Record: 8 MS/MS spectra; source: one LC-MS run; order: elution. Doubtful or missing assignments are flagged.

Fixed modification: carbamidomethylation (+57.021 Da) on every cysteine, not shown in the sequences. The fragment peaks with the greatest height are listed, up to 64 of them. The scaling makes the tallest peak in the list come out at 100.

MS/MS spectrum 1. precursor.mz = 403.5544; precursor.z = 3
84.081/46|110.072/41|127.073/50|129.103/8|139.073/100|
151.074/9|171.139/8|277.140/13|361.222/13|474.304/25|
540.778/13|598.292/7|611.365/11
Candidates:
1. KGSTSHHLVSR | 90%
Specificity: one end was not made by the enzyme
Peak identities:
84.081/46 (imm K-NH3)|110.072/41 (imm H)|127.073/50 (?)|129.103/8 (?)|139.073/100 (?)|
151.074/9 (?)|171.139/8 (?)|277.140/13 (?)|361.222/13 (y3)|474.304/25 (y4)|
540.778/13 (y10(2+))|598.292/7 (b6)|611.365/11 (y5)

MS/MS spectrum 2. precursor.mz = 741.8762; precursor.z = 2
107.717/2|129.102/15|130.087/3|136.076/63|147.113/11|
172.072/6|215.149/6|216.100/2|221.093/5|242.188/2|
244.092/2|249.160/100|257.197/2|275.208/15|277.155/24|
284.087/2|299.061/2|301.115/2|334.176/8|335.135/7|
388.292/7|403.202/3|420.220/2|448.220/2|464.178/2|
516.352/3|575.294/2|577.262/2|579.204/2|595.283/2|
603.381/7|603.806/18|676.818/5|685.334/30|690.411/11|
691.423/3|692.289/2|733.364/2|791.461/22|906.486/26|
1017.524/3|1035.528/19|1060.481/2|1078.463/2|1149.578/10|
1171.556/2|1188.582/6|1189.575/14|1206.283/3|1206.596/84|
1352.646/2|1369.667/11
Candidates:
1. IYGNQ(deam)DTSSQLKK | 99%
Peak identities:
107.717/2 (?)|129.102/15 (y1-H2O)|130.087/3 (y1-NH3)|136.076/63 (imm Y)|147.113/11 (y1)|
172.072/6 (GN internal)|215.149/6 (?)|216.100/2 (SQ internal)|221.093/5 (YG internal)|242.188/2 (LK internal)|
244.092/2 (NQ(deam) internal)|249.160/100 (a2)|257.197/2 (y2-H2O)|275.208/15 (y2)|277.155/24 (b2)|
284.087/2 (?)|299.061/2 (?)|301.115/2 (GNQ(deam) internal)|334.176/8 (b3)|335.135/7 (YGN internal)|
388.292/7 (y3)|403.202/3 (?)|420.220/2 (?)|448.220/2 (b4)|464.178/2 (YGNQ(deam) internal)|
516.352/3 (y4)|575.294/2 (y10(2+))|577.262/2 (b5)|579.204/2 (?)|595.283/2 (y11-NH3(2+))|
603.381/7 (y5)|603.806/18 (y11(2+))|676.818/5 (y12-NH3(2+))|685.334/30 (y12(2+))|690.411/11 (y6)|
691.423/3 (?)|692.289/2 (b6)|733.364/2 (precursor-NH3(2+))|791.461/22 (y7)|906.486/26 (y8)|
1017.524/3 (y9-H2O)|1035.528/19 (y9)|1060.481/2 (?)|1078.463/2 (?)|1149.578/10 (y10)|
1171.556/2 (?)|1188.582/6 (y11-H2O)|1189.575/14 (y11-NH3)|1206.283/3 (?)|1206.596/84 (y11)|
1352.646/2 (y12-NH3)|1369.667/11 (y12)

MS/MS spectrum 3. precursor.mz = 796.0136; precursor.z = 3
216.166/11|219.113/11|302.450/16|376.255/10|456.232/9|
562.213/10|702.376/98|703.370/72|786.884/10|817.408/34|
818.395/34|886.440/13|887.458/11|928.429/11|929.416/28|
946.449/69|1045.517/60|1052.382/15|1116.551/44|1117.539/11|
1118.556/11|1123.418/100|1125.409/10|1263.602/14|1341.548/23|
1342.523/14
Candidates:
1. GMDSCKGDSGGAFAVQ(deam)DPNDKTK | 40%
2. GMDSCKGDSGGAFAVQDPN(deam)DKTK | 30%
Localization is not certain.
Peak identities (best match):
216.166/11 (?)|219.113/11 (AF internal)|302.450/16 (?)|376.255/10 (y3)|456.232/9 (?)|
562.213/10 (b12(2+))|702.376/98 (y6)|703.370/72 (?)|786.884/10 (?)|817.408/34 (y7)|
818.395/34 (?)|886.440/13 (?)|887.458/11 (?)|928.429/11 (y8-H2O)|929.416/28 (y8-NH3)|
946.449/69 (y8)|1045.517/60 (y9)|1052.382/15 (b11)|1116.551/44 (y10)|1117.539/11 (?)|
1118.556/11 (?)|1123.418/100 (b12)|1125.409/10 (?)|1263.602/14 (y11)|1341.548/23 (?)|
1342.523/14 (?)

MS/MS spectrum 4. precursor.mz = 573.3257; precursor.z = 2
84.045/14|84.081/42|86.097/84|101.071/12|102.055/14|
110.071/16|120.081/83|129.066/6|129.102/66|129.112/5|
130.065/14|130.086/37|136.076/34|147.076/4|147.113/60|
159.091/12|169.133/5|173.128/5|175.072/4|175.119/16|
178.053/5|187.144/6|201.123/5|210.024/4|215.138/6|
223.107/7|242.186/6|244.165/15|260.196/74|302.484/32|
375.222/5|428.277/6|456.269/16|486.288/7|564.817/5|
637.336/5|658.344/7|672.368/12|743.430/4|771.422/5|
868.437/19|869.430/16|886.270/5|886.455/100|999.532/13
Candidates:
1. TTNLDIIDLK | 40%
Peak identities:
84.045/14 (?)|84.081/42 (imm K-NH3)|86.097/84 (imm L/I)|101.071/12 (?)|102.055/14 (?)|
110.071/16 (?)|120.081/83 (?)|129.066/6 (?)|129.102/66 (y1-H2O)|129.112/5 (?)|
130.065/14 (?)|130.086/37 (y1-NH3)|136.076/34 (?)|147.076/4 (?)|147.113/60 (y1)|
159.091/12 (?)|169.133/5 (?)|173.128/5 (?)|175.072/4 (?)|175.119/16 (?)|
178.053/5 (?)|187.144/6 (?)|201.123/5 (?)|210.024/4 (?)|215.138/6 (?)|
223.107/7 (?)|242.186/6 (y2-H2O)|244.165/15 (?)|260.196/74 (y2)|302.484/32 (?)|
375.222/5 (y3)|428.277/6 (?)|456.269/16 (?)|486.288/7 (?)|564.817/5 (precursor-NH3(2+))|
637.336/5 (?)|658.344/7 (b6)|672.368/12 (?)|743.430/4 (a7)|771.422/5 (b7)|
868.437/19 (b8-H2O)|869.430/16 (b8-NH3)|886.270/5 (?)|886.455/100 (b8)|999.532/13 (b9)

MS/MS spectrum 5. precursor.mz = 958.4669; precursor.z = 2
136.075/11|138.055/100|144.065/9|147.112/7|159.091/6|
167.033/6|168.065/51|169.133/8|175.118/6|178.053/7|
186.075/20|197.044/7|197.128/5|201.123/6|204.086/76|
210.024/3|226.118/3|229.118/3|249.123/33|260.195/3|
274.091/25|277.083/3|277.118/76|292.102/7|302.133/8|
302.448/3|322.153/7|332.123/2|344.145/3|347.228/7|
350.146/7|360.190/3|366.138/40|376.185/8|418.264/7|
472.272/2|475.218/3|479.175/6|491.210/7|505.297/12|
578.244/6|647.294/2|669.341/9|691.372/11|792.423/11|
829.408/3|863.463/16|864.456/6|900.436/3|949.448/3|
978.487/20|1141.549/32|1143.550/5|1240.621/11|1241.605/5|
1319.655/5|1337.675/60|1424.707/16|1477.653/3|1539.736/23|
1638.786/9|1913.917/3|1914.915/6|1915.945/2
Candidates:
1. FEVDSPVYN(deam)ATWSASLK as its M+1 isotope | 90%
Peak identities:
136.075/11 (imm Y)|138.055/100 (?)|144.065/9 (?)|147.112/7 (y1)|159.091/6 (imm W)|
167.033/6 (?)|168.065/51 (?)|169.133/8 (PV-CO internal)|175.118/6 (?)|178.053/7 (?)|
186.075/20 (?)|197.044/7 (?)|197.128/5 (PV internal)|201.123/6 (SL internal)|204.086/76 (?)|
210.024/3 (?)|226.118/3 (?)|229.118/3 (EV internal)|249.123/33 (a2)|260.195/3 (y2)|
274.091/25 (?)|277.083/3 (?)|277.118/76 (b2)|292.102/7 (?)|302.133/8 (VDS internal)|
302.448/3 (?)|322.153/7 (?)|332.123/2 (?)|344.145/3 (EVD internal)|347.228/7 (y3)|
350.146/7 (?)|360.190/3 (PVY internal)|366.138/40 (?)|376.185/8 (b3)|418.264/7 (y4)|
472.272/2 (?)|475.218/3 (PVYN(deam) internal)|479.175/6 (?)|491.210/7 (b4)|505.297/12 (y5)|
578.244/6 (b5)|647.294/2 (?)|669.341/9 (y12(2+))|691.372/11 (y6)|792.423/11 (y7)|
829.408/3 (?)|863.463/16 (y8)|864.456/6 (?)|900.436/3 (?)|949.448/3 (precursor-NH3(2+))|
978.487/20 (y9)|1141.549/32 (y10)|1143.550/5 (?)|1240.621/11 (y11)|1241.605/5 (?)|
1319.655/5 (y12-H2O)|1337.675/60 (y12)|1424.707/16 (y13)|1477.653/3 (?)|1539.736/23 (y14)|
1638.786/9 (y15)|1913.917/3 (?)|1914.915/6 (precursor)|1915.945/2 (?)

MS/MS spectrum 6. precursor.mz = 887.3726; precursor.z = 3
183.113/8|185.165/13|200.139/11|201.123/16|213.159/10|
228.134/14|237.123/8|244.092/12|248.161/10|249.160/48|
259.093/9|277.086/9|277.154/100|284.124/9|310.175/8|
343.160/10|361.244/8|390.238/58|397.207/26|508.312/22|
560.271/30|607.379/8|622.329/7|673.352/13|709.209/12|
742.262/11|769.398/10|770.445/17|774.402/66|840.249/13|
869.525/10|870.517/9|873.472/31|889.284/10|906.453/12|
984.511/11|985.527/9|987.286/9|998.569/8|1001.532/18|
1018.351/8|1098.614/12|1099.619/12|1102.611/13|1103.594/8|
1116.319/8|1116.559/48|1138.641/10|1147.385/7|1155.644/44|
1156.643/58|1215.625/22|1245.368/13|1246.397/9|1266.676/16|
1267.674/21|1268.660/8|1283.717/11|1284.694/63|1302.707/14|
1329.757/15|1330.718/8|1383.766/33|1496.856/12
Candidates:
1. SLPGES(ph)EEM(ox)MEEVDQVTLYSYK | 35%
2. SLPGES(ph)EEMM(ox)EEVDQVTLYSYK | 35%
3. SLP(ox)GES(ph)EEMMEEVDQVTLYSYK | 10%
4. S(ph)LPGESEEMM(ox)EEVDQVTLYSYK | 5%
Localization is not certain.
Peak identities (best match):
183.113/8 (b2-H2O)|185.165/13 (?)|200.139/11 (?)|201.123/16 (b2)|213.159/10 (?)|
228.134/14 (?)|237.123/8 (?)|244.092/12 (?)|248.161/10 (?)|249.160/48 (?)|
259.093/9 (?)|277.086/9 (?)|277.154/100 (?)|284.124/9 (PGE internal)|310.175/8 (y2)|
343.160/10 (VDQ internal)|361.244/8 (?)|390.238/58 (?)|397.207/26 (y3)|508.312/22 (?)|
560.271/30 (y4)|607.379/8 (?)|622.329/7 (?)|673.352/13 (y5)|709.209/12 (PGES(ph)EE internal)|
742.262/11 (?)|769.398/10 (?)|770.445/17 (?)|774.402/66 (y6)|840.249/13 (?)|
869.525/10 (?)|870.517/9 (?)|873.472/31 (y7)|889.284/10 (?)|906.453/12 (?)|
984.511/11 (y8-NH3)|985.527/9 (?)|987.286/9 (?)|998.569/8 (?)|1001.532/18 (y8)|
1018.351/8 (?)|1098.614/12 (?)|1099.619/12 (?)|1102.611/13 (?)|1103.594/8 (?)|
1116.319/8 (?)|1116.559/48 (y9)|1138.641/10 (?)|1147.385/7 (?)|1155.644/44 (?)|
1156.643/58 (?)|1215.625/22 (y10)|1245.368/13 (?)|1246.397/9 (?)|1266.676/16 (?)|
1267.674/21 (?)|1268.660/8 (?)|1283.717/11 (?)|1284.694/63 (?)|1302.707/14 (?)|
1329.757/15 (?)|1330.718/8 (?)|1383.766/33 (?)|1496.856/12 (?)

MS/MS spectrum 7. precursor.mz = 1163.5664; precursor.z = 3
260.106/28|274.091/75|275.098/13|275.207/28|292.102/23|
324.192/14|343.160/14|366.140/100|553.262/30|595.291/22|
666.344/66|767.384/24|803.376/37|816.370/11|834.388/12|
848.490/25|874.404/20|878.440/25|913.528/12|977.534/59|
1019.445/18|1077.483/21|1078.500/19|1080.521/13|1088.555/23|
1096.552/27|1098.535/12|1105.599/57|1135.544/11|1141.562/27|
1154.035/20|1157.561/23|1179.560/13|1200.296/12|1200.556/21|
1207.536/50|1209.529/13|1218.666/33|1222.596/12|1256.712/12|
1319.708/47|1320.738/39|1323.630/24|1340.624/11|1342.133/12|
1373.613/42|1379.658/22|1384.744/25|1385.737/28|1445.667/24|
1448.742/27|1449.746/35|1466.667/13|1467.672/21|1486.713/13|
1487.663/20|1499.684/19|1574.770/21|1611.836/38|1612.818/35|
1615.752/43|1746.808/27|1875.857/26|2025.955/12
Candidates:
1. QVLDNLTMEKSDLEMQ(deam)YETLQEELM(ox)ALKK as its M+1 isotope | 65%
2. Q(deam)VLDNLTMEKSDLEMQYETLQEELM(ox)ALKK as its M+1 isotope | 15%
3. Q(deam)VLDNLTMEKSDLEMQ(deam)YETLQEELM(ox)ALKK | 10%
The 1 Da shift has two readings: isotope or deamidation.
Peak identities (best match):
260.106/28 (?)|274.091/75 (?)|275.098/13 (?)|275.207/28 (y2)|292.102/23 (?)|
324.192/14 (b3-NH3)|343.160/14 (LDN internal)|366.140/100 (?)|553.262/30 (b5-NH3)|595.291/22 (?)|
666.344/66 (b6-NH3)|767.384/24 (b7-NH3)|803.376/37 (?)|816.370/11 (?)|834.388/12 (?)|
848.490/25 (y7)|874.404/20 (b15(2+))|878.440/25 (?)|913.528/12 (y8-CH4SO)|977.534/59 (y8)|
1019.445/18 (?)|1077.483/21 (?)|1078.500/19 (?)|1080.521/13 (?)|1088.555/23 (y9-NH3)|
1096.552/27 (?)|1098.535/12 (?)|1105.599/57 (y9)|1135.544/11 (?)|1141.562/27 (?)|
1154.035/20 (?)|1157.561/23 (precursor-NH3(3+))|1179.560/13 (?)|1200.296/12 (?)|1200.556/21 (?)|
1207.536/50 (?)|1209.529/13 (?)|1218.666/33 (y10)|1222.596/12 (y20(2+))|1256.712/12 (?)|
1319.708/47 (y11)|1320.738/39 (?)|1323.630/24 (?)|1340.624/11 (?)|1342.133/12 (?)|
1373.613/42 (?)|1379.658/22 (?)|1384.744/25 (?)|1385.737/28 (?)|1445.667/24 (?)|
1448.742/27 (y12)|1449.746/35 (y12 13C)|1466.667/13 (?)|1467.672/21 (?)|1486.713/13 (?)|
1487.663/20 (?)|1499.684/19 (?)|1574.770/21 (?)|1611.836/38 (y13)|1612.818/35 (?)|
1615.752/43 (?)|1746.808/27 (?)|1875.857/26 (?)|2025.955/12 (?)

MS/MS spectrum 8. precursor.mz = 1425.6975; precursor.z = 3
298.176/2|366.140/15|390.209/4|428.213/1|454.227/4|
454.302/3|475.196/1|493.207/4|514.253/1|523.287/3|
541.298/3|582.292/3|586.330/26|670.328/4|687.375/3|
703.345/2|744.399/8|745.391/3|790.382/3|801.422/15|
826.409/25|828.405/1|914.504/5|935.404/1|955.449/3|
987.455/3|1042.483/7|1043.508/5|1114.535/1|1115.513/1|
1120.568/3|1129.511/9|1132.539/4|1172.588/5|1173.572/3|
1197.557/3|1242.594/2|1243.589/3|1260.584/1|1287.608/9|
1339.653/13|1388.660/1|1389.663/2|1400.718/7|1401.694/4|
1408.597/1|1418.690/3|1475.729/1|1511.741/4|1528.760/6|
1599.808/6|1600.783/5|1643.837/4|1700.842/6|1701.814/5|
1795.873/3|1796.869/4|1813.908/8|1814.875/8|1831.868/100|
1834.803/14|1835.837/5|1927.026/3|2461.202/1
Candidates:
1. Q(deam)GQIIYNWQGAQSTQDEVAASAILTAQLDEELGGTPVQSR as its M+1 isotope | 45%
2. QGQ(deam)IIYNWQGAQSTQ(deam)DEVAASAILTAQLDEELGGTPVQSR | 25%
3. Q(deam)GQIIYNWQGAQSTQ(deam)DEVAASAILTAQLDEELGGTPVQSR | 5%
4. QGQ(deam)IIYNWQGAQ(deam)STQDEVAASAILTAQLDEELGGTPVQSR | 5%
Peak identities (best match):
298.176/2 (TPV internal)|366.140/15 (?)|390.209/4 (y3)|428.213/1 (b4)|454.227/4 (?)|
454.302/3 (?)|475.196/1 (?)|493.207/4 (?)|514.253/1 (?)|523.287/3 (b5-H2O)|
541.298/3 (b5)|582.292/3 (?)|586.330/26 (y5)|670.328/4 (?)|687.375/3 (y6)|
703.345/2 (?)|744.399/8 (y7)|745.391/3 (?)|790.382/3 (?)|801.422/15 (y8)|
826.409/25 (?)|828.405/1 (?)|914.504/5 (y9)|935.404/1 (?)|955.449/3 (?)|
987.455/3 (b8-NH3)|1042.483/7 (?)|1043.508/5 (?)|1114.535/1 (b9-H2O)|1115.513/1 (b9-NH3)|
1120.568/3 (?)|1129.511/9 (?)|1132.539/4 (b9)|1172.588/5 (y11)|1173.572/3 (?)|
1197.557/3 (?)|1242.594/2 (b11-H2O)|1243.589/3 (b11-H2O 13C)|1260.584/1 (?)|1287.608/9 (y12)|
1339.653/13 (?)|1388.660/1 (b12)|1389.663/2 (b12 13C)|1400.718/7 (?)|1401.694/4 (?)|
1408.597/1 (?)|1418.690/3 (?)|1475.729/1 (?)|1511.741/4 (y14-NH3)|1528.760/6 (y14)|
1599.808/6 (y15)|1600.783/5 (?)|1643.837/4 (?)|1700.842/6 (y16)|1701.814/5 (?)|
1795.873/3 (?)|1796.869/4 (?)|1813.908/8 (y17)|1814.875/8 (?)|1831.868/100 (?)|
1834.803/14 (?)|1835.837/5 (?)|1927.026/3 (y18)|2461.202/1 (?)

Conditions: Source organism: Homo sapiens. Sample details: material: depleted plasma; treatment: adalimumab; clinical group: axial spondyloarthritis, non-responder. The proteins underwent trypsin digestion. Recorded on Q Exactive HF.